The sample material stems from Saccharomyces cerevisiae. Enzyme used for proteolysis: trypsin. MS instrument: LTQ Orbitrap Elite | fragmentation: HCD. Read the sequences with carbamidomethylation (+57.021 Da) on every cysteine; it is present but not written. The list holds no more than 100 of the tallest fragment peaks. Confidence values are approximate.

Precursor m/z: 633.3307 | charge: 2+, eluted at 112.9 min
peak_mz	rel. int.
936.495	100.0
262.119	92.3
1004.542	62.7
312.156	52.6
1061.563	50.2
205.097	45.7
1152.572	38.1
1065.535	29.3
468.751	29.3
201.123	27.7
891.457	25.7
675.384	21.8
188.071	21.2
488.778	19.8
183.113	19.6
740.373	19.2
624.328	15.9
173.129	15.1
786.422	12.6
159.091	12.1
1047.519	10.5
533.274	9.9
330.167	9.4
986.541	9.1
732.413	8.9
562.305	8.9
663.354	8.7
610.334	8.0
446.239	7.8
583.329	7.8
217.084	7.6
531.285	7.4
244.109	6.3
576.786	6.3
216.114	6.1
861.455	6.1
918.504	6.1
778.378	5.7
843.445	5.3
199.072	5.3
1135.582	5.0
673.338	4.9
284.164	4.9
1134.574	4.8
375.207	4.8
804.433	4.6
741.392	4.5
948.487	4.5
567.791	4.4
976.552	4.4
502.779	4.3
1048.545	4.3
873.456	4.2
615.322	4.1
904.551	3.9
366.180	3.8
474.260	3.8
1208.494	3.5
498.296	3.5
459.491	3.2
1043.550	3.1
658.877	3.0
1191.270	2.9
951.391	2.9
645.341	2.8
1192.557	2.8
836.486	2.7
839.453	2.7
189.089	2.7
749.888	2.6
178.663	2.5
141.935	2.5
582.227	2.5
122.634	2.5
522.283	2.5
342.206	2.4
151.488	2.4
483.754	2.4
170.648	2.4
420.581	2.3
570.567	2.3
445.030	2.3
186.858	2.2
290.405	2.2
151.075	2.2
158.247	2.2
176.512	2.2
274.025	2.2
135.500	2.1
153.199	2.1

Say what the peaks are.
{"y7": 936.495, "y2": 262.119, "b8": 1004.542, "b3-H2O": 312.156, "b9": 1061.563, "y1": 205.097, "y9": 1152.572, "y8": 1065.535, "y7 2+": 468.751, "b2": 201.123, "b7": 891.457, "int. PVHK(succ)L": 675.384, "b2-H2O": 183.113, "y5": 740.373, "p-H2O 2+": 624.328, "a2": 173.129, "Imm-W": 159.091, "y8-H2O": 1047.519, "y8 2+": 533.274, "b3": 330.167, "int. SE": 217.084, "b9 2+": 531.285, "y2-H2O": 244.109, "y9 2+": 576.786, "int. SE-H2O": 199.072, "y3": 375.207, "a8": 976.552, "b8 2+": 502.779, "int. HK(succ)": 366.180, "b9-H2O": 1043.550, "b6-H2O": 645.341, "int. SE-CO": 189.089, "b9-H2O 2+": 522.283}

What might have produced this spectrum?
LSEPVHK(succ)LGW [90%]

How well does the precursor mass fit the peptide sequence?
The mass error is +1.3 ppm, as the calculated m/z is 633.3299.

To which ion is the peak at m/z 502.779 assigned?
m/z 502.779 = b8 2+; the first 8 residues (LSEPVHKL), charge 2+.

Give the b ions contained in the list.
b2, b3, b7, b8 and b9.